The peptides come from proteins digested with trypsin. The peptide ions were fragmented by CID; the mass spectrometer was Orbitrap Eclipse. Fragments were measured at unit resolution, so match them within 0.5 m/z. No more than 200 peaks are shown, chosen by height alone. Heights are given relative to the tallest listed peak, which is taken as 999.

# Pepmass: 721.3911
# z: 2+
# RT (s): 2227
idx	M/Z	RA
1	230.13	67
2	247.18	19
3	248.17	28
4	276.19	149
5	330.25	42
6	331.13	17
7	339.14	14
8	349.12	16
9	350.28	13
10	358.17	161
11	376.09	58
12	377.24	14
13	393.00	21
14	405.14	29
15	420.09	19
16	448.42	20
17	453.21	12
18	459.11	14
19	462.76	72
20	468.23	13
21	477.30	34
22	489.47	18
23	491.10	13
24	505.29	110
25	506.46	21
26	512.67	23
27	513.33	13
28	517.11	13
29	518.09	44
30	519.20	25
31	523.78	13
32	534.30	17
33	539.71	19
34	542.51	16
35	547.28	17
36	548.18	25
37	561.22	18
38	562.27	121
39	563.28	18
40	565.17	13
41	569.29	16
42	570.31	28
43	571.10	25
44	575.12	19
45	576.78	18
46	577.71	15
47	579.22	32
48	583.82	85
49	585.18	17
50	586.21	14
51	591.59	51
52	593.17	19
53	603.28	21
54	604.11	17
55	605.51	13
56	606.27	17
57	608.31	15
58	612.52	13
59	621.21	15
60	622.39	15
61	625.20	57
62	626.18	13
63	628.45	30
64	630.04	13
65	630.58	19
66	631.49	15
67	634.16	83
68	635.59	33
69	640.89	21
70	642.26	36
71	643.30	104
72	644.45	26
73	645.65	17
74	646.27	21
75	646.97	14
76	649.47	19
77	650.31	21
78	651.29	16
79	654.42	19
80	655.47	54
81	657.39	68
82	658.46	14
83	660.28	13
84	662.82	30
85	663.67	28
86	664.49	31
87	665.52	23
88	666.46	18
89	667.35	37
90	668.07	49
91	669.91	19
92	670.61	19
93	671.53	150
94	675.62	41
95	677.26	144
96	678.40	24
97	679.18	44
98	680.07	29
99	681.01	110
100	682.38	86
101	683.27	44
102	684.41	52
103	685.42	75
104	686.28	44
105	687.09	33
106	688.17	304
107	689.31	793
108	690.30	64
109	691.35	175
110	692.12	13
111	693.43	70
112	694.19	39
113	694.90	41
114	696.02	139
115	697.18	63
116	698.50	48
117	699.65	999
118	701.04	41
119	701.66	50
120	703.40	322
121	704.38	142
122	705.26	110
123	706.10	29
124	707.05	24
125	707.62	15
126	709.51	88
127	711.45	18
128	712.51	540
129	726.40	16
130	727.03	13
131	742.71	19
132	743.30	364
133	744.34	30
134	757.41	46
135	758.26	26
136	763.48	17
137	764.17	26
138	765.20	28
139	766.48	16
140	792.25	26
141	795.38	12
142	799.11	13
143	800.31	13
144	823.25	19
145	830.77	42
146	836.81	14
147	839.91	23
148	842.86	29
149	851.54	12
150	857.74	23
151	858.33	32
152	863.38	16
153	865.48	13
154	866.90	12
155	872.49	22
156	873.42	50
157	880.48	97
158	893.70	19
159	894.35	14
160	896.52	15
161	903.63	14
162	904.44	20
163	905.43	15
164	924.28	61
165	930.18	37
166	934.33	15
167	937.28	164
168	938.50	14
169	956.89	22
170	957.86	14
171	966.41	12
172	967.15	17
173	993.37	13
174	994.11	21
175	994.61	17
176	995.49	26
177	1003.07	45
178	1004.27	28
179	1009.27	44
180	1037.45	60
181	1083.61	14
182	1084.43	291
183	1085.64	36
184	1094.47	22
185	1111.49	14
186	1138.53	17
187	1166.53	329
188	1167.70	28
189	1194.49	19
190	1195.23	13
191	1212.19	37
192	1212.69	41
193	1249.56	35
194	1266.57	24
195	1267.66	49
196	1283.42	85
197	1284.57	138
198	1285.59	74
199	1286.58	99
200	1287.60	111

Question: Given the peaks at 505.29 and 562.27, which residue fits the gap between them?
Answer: The distance between the peaks is 56.98, which fits the residue mass of glycine (G), 57.02.

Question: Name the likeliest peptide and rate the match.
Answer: [TMT6plex]-QFGHPQIETR 99%

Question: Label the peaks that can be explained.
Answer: 276.19 y2, 405.14 y3, 646.27 y5, 743.30 y6, 880.48 y7, 937.28 y8, 1084.43 y9, 358.17 b1, 505.29 b2, 562.27 b3, 699.65 b4, 1037.45 b7, 1166.53 b8, 583.82 b8(2+), 1267.66 b9, 682.38 b4-NH3, 1249.56 b9-H2O, 330.25 a1, 477.30 a2, 671.53 a4, 712.51 precursor-H2O(2+), 506.46 b2+i, 563.28 b3+i, 683.27 b4-NH3+i, 744.34 y6+i, 1167.70 b8+i

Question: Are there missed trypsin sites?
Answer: None.